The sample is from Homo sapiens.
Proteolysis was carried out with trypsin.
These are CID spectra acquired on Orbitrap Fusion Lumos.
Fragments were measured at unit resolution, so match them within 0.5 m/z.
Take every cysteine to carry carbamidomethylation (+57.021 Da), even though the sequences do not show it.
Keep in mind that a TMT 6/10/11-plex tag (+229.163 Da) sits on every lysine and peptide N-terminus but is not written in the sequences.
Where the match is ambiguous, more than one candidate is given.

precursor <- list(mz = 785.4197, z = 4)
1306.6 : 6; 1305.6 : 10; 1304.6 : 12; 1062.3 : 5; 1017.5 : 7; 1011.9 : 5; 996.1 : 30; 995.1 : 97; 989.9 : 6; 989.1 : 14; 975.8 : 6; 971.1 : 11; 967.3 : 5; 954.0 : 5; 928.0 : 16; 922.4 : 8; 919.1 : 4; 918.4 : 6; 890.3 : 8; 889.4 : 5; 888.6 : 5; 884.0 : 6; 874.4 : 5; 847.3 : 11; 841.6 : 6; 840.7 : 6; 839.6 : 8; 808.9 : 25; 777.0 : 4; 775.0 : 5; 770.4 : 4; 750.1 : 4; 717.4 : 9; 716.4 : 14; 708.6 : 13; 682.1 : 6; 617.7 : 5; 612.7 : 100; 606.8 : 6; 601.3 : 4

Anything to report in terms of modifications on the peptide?
No, none.

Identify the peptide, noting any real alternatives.
ELEDATETADAMNREVSSLKNK
How sure: very strong

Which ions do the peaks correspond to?
- 612.7: y12+++
- 808.9: y18+++
- 716.4: b4
- 1304.6: b10
- 1305.6: b10 isotope
- 1017.5: b7
- 975.8: y13++
- 682.1: y8++
- 888.6: b6
- 601.3: b3

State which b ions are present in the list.
b3, b4, b6, b7 and b10.